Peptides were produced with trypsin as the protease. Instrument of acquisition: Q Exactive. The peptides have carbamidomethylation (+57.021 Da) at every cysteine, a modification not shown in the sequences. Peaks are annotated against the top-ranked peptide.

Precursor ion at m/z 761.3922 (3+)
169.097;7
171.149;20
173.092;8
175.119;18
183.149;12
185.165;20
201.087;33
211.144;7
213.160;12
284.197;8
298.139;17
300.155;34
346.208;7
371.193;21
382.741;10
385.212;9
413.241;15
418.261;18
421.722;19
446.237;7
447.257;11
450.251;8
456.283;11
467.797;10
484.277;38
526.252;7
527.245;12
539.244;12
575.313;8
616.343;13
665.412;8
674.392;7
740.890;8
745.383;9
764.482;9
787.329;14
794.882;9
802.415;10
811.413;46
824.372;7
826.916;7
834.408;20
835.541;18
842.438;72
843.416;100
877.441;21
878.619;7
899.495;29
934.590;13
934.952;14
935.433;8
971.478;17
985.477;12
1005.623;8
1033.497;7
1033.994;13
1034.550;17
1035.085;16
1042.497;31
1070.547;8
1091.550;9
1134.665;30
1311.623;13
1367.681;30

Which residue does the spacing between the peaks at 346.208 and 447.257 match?
The gap comes to 101.049. The residue that fits is threonine (T), residue mass 101.048.

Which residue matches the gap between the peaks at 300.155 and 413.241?
The residue matching the gap of 113.086 is leucine or isoleucine (L/I), residue mass 113.084.

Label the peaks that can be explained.
y16^2	843.42
y16-CH4SO^2	811.41
b5	484.28
b3	300.16
b2	201.09
y8	899.50
y16-H2O^2	834.41
b4	413.24
PPGTAD internal	539.24
a5	456.28
y4	447.26
y15^2	794.88
y5	575.31
a2	173.09
VIA internal	284.20
y8^2	450.25
y3	346.21

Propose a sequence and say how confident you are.
AEVIAIPPGTADM[+15.9949]TPQVQTAQK 0.99

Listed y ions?
y3, y4, y5, y8, y15 and y16.